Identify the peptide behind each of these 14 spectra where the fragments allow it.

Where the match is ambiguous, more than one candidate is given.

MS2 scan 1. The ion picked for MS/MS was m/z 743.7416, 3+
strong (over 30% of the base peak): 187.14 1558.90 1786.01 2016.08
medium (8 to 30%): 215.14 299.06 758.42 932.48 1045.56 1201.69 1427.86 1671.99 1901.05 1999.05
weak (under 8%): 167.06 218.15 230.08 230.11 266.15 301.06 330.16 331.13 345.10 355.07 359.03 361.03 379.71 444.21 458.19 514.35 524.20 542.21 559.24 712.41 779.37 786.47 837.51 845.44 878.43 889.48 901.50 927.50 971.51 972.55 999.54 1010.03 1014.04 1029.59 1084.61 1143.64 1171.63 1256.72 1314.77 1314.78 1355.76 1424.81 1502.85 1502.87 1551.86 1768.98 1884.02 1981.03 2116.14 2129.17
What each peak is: 218.15: y2 +AK | 786.47: y8 | 901.50: y9 +N[+0.9840] | 1029.59: y10 +K | 1143.64: y11 +N | 1256.72: y12 +L | 1502.85: y14 +FV | 1786.01: y17 +PSV | 1901.05: y18 +D | 2116.14: y20 +TN | 215.14: b2 +IT | 444.21: b4 +ND | 712.41: y7-NH3 | 1768.98: y17-NH3 | 1884.02: y18-NH3 | 999.54: y19-NH3(2+) | 187.14: a2 | 331.13: internal TND
Shortlist:
1. ITNDPSVFVLNKN[+0.9840]GDVLALAK [98%]
Calculated mass: 2228.2052 Da; Precursor mass error: -1.0 ppm; Matched intensity: 34%

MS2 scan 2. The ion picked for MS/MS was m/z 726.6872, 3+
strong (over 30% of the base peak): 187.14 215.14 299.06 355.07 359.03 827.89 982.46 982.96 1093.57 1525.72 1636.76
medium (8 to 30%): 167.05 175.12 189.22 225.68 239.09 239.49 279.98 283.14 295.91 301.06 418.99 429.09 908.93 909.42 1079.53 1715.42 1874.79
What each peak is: 175.12: y1 +R | 1093.57: y9 | 1525.72: y13 | 908.93: y15(2+) +YQ | 982.46: y16(2+) +F | 215.14: b2 +TI | 1636.76: y14-NH3 | 187.14: a2 | 982.96: y16(2+) M+1
Shortlist:
1. TIFYQSTEN[+0.9840]GSINRDLYR [75%]
2. TIFYQSTEN[+0.9840]GSINRDIYR [15%]

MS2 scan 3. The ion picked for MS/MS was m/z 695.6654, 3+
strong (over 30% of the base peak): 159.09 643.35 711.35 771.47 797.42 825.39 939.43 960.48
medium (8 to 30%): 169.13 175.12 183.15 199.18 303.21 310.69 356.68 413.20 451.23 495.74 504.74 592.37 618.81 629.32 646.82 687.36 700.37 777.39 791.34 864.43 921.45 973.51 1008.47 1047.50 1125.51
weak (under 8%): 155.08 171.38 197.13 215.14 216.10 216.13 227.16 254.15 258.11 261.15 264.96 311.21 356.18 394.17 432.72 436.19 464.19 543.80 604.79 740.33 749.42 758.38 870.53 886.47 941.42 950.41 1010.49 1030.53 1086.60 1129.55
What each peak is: 175.12: y1 +R | 451.23: y3 +FE | 711.35: y5 +PY | 356.18: y5(2+) | 825.39: y6 +N | 413.20: y6(2+) | 939.43: y7 +N | 1125.51: y8 +W | 216.13: b2 +KS | 629.32: b7 | 797.42: b9 +PA | 960.48: b10 +Y | 159.09: immonium W
Shortlist:
1. KSVAN[+0.9840]GAPAYWNNPYFER [90%]
Calculated mass: 2083.9752 Da; Precursor mass error: -0.4 ppm; Matched intensity: 46%

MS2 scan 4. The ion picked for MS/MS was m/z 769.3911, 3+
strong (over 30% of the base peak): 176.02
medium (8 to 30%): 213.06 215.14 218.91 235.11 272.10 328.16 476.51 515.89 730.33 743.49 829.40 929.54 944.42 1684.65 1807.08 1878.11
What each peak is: 929.54: y9 | 730.33: b8 | 829.40: b9 +V | 944.42: b10 +D
Shortlist:
1. KGTN[+0.9840]AEGAVDQASFDAGIANIKK [55%]

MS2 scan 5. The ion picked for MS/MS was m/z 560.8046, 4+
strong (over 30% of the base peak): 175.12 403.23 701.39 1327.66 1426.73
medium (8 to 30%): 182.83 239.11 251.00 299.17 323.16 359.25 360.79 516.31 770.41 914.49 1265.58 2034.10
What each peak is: 175.12: y1 +R | 403.23: y3 +VE | 516.31: y4 +L | 701.39: y6 +NA | 1327.66: b12 | 1426.73: b13 +V | 770.41: b14(2+) +L | 299.17: internal LNA
Shortlist:
1. IN[+0.9840]DKLSQDRANAVLNALVER [40%]
2. INDKLSQDRAN[+0.9840]AVLNALVER [35%]
3. INDKLSQ[+0.9840]DRANAVLNALVER [10%]

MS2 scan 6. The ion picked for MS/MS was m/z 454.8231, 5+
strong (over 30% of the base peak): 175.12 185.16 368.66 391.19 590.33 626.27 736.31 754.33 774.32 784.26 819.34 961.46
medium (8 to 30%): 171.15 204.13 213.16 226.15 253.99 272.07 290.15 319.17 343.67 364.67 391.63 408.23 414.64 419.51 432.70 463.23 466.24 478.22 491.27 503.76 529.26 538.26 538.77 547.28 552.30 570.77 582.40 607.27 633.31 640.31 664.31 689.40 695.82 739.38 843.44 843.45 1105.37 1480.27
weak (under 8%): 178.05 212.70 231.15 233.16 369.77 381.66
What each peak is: 175.12: y1 +R | 290.15: y2 +D | 391.19: y3 +T | 478.22: y4 +S | 607.27: y5 +E | 736.31: y6 +E | 368.66: y6(2+) | 432.70: y7(2+) +K | 961.46: y8 +P | 538.26: y9(2+) +N | 633.31: b6 | 843.45: b8 +PL | 503.76: b9(2+) +Y | 547.28: b10(2+) +S
Shortlist:
1. VTGHHTPLYSTNPKEESTDR at M+1 [99%]
Calculated mass: 2268.0771 Da; Matched intensity: 34%

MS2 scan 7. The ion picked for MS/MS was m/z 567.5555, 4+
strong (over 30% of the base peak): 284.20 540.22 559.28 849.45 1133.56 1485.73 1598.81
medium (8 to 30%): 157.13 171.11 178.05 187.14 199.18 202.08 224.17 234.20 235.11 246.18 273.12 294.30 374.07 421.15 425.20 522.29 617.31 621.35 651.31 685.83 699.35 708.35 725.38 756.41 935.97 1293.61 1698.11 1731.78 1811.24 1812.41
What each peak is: 756.41: y7 | 1485.73: y14 | 1598.81: y15 +I | 935.97: y18(2+) +NSA | 171.11: b2 +GL | 284.20: b3 +L | 273.12: internal NSA
Shortlist:
1. GLLINSAIADTQAN[+0.9840]KHSEGAKK [40%]
2. GLLIN[+0.9840]SAIADTQANKHSEGAKK [30%]
3. GLLINSAIADTQ[+0.9840]ANKHSEGAKK [20%]

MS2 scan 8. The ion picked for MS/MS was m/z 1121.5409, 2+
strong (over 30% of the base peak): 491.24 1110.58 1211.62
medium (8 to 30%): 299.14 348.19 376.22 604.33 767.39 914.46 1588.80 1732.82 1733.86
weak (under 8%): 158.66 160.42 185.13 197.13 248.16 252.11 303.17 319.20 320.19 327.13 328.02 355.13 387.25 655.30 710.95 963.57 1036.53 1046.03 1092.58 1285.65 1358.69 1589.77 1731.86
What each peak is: 248.16: y2 +TK | 319.20: y3 +A | 376.22: y4 +G | 491.24: y5 +N[+0.9840] | 604.33: y6 +L | 767.39: y7 +Y | 914.46: y8 +F | 1110.58: y10 +PV | 1211.62: y11 +T | 1358.69: y12 +F | 1731.86: y16 | 185.13: b2 +LA | 348.19: b3 +Y | 655.30: b6 +YGS | 1092.58: y10-H2O | 320.19: a3 | 197.13: internal PV | 299.14: internal YY-CO | 327.13: internal YY
Shortlist:
1. LAYYGSDNFTPVFYLN[+0.9840]GATK [99%]
Calculated mass: 2241.0630 Da; Precursor mass error: +1.9 ppm; Matched intensity: 79%

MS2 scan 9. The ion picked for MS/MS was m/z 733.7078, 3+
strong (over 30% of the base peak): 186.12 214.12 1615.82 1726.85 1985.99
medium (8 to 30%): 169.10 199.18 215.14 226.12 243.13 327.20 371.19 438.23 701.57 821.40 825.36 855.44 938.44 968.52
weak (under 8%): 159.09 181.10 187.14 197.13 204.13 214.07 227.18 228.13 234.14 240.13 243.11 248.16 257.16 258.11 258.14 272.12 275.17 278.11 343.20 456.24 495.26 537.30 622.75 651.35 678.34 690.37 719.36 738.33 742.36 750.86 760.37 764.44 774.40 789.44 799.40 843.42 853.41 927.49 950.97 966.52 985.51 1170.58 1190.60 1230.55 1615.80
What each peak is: 275.17: y2 +QK | 438.23: y3 +Y | 537.30: y4 +V | 651.35: y5 +N | 764.44: y6 +L | 927.49: y7 +Y | 1170.58: y9 +DQ | 678.34: y10(2+) +K[+57.0215] | 1615.82: y12 +PY | 1985.99: y15 +LEQ | 214.12: b2 +NV | 327.20: b3 +L | 456.24: b4 +E | 257.16: y2-H2O | 258.14: y2-NH3 | 799.40: y12-H2O(2+) | 1726.85: y13-NH3 | 186.12: a2 | 215.14: internal LE-CO | 226.12: internal QP | 228.13: internal LN | 243.13: internal LE | 258.11: internal EQ | 371.19: internal LEQ
Shortlist:
1. NVLEQPYK[+57.0215]DQYLNVYQK [70%]

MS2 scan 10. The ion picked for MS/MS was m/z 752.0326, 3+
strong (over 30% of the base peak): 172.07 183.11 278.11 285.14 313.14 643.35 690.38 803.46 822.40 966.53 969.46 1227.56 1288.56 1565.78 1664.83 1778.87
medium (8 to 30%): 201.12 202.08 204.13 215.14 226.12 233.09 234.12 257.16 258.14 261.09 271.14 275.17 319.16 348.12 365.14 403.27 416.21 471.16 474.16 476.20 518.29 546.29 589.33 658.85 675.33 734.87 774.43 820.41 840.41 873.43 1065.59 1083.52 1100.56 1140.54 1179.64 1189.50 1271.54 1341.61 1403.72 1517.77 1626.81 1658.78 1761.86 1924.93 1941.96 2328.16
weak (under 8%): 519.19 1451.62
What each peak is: 319.16: y3 +GDK | 546.29: y5 +NL | 675.33: y6 +E | 822.40: y7 +F | 969.46: y8 +F | 1083.52: y9 +N | 1140.54: y10 +G | 1227.56: y11 +S | 1341.61: y12 +N | 873.43: y15(2+) +IKY | 365.14: internal YNS
Shortlist:
1. TKYDIKYNSGNFFENLGDK at M+1 [99%]
Calculated mass: 2252.0750 Da; Matched intensity: 21%

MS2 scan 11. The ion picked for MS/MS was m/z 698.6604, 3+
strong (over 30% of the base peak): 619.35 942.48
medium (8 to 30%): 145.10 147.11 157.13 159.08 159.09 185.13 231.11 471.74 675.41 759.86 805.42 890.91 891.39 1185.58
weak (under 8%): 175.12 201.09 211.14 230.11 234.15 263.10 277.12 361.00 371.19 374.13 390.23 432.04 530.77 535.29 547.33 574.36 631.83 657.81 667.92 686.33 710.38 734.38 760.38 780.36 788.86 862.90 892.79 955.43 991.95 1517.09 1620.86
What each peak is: 175.12: y1 +R | 619.35: y5 | 734.38: y6 +D | 805.42: y7 +A | 942.48: y8 +H | 471.74: y8(2+) | 1185.58: y10 +GW | 657.81: y11(2+) +E | 788.86: y13(2+) +DF | 955.43: y15(2+) +E[+57.0215]F | 185.13: b2 +LA | 371.19: b3 +E[+57.0215] | 780.36: b6 +FDF | 891.39: b7-H2O | 157.13: a2 | 263.10: internal FD | 277.12: internal FE | 159.09: immonium W
Shortlist:
1. LAE[+57.0215]FDFEGWHADPYIAR [55%]
2. LAEFDFE[+57.0215]GWHADPYIAR [10%]

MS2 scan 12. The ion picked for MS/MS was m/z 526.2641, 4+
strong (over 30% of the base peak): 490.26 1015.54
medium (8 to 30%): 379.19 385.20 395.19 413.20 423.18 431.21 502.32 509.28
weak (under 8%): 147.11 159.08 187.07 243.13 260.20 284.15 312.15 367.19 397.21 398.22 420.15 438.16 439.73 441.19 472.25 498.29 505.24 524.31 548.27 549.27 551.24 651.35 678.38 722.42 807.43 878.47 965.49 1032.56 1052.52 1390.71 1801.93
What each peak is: 147.11: y1 +K | 678.38: y6 | 807.43: y7 +E | 878.47: y8 +A | 439.73: y8(2+) | 965.49: y9 +S | 1052.52: y10 +S | 1390.71: y14 | 1801.93: y18 | 187.07: b2 +GE | 438.16: b5-NH3 | 159.08: a2
Shortlist:
1. GENPGEKPAAVSSAESSK[+57.0215]TAK [35%]

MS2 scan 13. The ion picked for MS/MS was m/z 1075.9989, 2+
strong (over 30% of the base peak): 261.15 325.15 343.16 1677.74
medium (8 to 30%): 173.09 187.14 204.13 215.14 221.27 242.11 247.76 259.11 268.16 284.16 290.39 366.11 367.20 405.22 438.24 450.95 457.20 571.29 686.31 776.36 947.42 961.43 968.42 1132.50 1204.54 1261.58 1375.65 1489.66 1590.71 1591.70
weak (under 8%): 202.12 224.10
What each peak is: 204.13: y2 +GK | 367.20: y3 +Y | 686.31: y5 +D[+57.0215]F | 947.42: y7 +NF | 1132.50: y9 +NA | 1489.66: y12 +DIE | 1590.71: y13 +T | 1677.74: y14 +S | 173.09: b2 +TA | 242.11: b3-H2O | 343.16: b4-H2O | 187.14: internal TL-CO | 215.14: internal TL
Shortlist:
1. TASTLSTDIENANFD[+57.0215]FYGK [30%]
2. TASTLSTDIENANFDFYGK[+57.0215] [25%]
3. TASTLSTD[+57.0215]IENANFDFYGK [5%]

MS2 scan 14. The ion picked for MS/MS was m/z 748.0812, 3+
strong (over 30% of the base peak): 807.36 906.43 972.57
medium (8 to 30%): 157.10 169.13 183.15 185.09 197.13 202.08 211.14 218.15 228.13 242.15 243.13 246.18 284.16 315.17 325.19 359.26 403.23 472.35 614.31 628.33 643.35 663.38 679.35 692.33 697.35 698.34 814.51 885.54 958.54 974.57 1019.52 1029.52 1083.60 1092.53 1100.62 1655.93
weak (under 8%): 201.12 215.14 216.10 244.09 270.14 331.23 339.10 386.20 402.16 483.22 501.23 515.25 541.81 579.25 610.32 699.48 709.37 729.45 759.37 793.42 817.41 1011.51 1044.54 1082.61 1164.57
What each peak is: 246.18: y2 +VK | 359.26: y3 +L | 472.35: y4 +L | 699.48: y6 +QV | 814.51: y7 +D | 885.54: y8 +A | 972.57: y9 +S | 1100.62: y10 +Q | 157.10: b2 +VG | 515.25: b5 +NTE[+14.0157] | 628.33: b6 +L | 1029.52: b10 | 1082.61: y10-H2O | 1083.60: y10-NH3 | 541.81: y10-H2O(2+) | 610.32: b6-H2O | 697.35: b7-H2O | 698.34: b7-NH3 | 1011.51: b10-H2O | 201.12: internal LS | 202.08: internal SN | 216.10: internal NT | 228.13: internal NL | 242.15: internal LQ | 244.09: internal DQ | 315.17: internal ISN | 402.16: internal QSAD
Shortlist:
1. VGNTE[+14.0157]LSISNLQSADQVLLVK [60%]

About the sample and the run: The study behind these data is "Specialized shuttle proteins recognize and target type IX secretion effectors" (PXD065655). Taxonomy: Flavobacterium johnsoniae. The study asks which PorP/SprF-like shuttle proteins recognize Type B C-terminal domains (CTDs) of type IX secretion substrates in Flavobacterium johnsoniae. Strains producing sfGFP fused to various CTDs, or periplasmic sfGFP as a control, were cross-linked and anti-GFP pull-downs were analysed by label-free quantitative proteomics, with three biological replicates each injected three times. The protease here was trypsin. Mass spectrometer: Q Exactive Plus. Fragment peaks have been charge-reduced to 1+ wherever their charge could be determined.